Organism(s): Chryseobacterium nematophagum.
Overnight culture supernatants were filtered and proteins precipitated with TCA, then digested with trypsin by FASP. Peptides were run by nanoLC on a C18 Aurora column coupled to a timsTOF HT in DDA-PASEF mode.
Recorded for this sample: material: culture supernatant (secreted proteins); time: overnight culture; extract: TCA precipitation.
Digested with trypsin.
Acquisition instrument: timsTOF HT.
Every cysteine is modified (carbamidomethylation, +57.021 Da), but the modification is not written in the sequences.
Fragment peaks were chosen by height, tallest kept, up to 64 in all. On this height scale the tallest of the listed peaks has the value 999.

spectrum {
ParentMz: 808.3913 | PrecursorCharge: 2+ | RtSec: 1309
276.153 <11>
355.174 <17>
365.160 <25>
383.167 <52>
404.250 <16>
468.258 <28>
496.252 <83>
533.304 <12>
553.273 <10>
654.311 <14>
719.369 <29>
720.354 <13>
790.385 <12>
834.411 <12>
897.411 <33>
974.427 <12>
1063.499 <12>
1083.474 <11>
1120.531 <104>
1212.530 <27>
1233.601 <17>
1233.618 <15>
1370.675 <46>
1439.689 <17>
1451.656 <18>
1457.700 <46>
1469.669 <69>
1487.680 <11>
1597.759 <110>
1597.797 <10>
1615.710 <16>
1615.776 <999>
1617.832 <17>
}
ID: GTSHLGTQDWEKEK (0.50); else GTSHIGTQDWEKEK (0.50)
I/L variants: identical fragment masses.
Marked peaks (top candidate): y2 at 276.153 | y3 at 404.250 | y5 at 719.369 | y6 at 834.411 | y8 at 1063.499 | y9 at 1120.531 | y10 at 1233.618 | y11 at 1370.675 | y12 at 1457.700 | b4 at 383.167 | b5 at 496.252 | b6 at 553.273 | b7 at 654.311 | b9 at 897.411 | b10 at 1083.474 | b11 at 1212.530 | b13 at 1469.669 | y12-H2O at 1439.689 | y12-H2O 2+ at 720.354 | b4-H2O at 365.160 | b13-H2O at 1451.656 | a4 at 355.174 | a5 at 468.258 | precursor at 1615.776